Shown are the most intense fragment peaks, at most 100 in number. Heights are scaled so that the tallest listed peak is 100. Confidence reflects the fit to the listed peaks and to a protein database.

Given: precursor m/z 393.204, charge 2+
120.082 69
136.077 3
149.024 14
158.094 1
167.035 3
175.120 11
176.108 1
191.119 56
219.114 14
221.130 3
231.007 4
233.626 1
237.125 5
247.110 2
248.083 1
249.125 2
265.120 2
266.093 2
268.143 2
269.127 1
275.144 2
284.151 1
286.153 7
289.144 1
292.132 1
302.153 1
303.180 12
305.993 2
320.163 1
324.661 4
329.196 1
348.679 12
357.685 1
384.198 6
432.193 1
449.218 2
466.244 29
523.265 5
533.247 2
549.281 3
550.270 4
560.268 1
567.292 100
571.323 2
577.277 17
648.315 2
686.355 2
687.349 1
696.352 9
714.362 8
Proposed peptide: AFTYQR
Chance of being right: 98%
Molecular formula: C36H52N10O10
Backbone bonds with an ion: 5 of 5
Protein match: Putative transcription factor Ovo-like 1 (OVOL1, O14753)
Position in protein: 126-131
Taxon: Homo sapiens
Observed mass: 784.393 Da
What each peak is: 175.12 = y1, 303.18 = y2, 466.24 = y3, 567.29 = y4, 284.15 = y4²⁺, 714.36 = y5, 357.69 = y5²⁺, 219.11 = b2, 320.16 = b3, 158.09 = y1-NH3, 286.15 = y2-NH3, 449.22 = y3-NH3, 549.28 = y4-H2O, 550.27 = y4-NH3, 275.14 = y4-H2O²⁺, 696.35 = y5-H2O, 348.68 = y5-H2O²⁺, 302.15 = b3-H2O, 191.12 = a2, 384.20 = prec-H2O²⁺, 221.13 = FT-CO internal, 237.13 = TY-CO internal, 247.11 = TY-H2O internal, 249.13 = FT internal, 265.12 = TY internal, 292.13 = YQ internal, 120.08 = Imm-F, 136.08 = Imm-Y

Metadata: The specimen is from Homo sapiens. Protease used: trypsin. Fragmentation: HCD.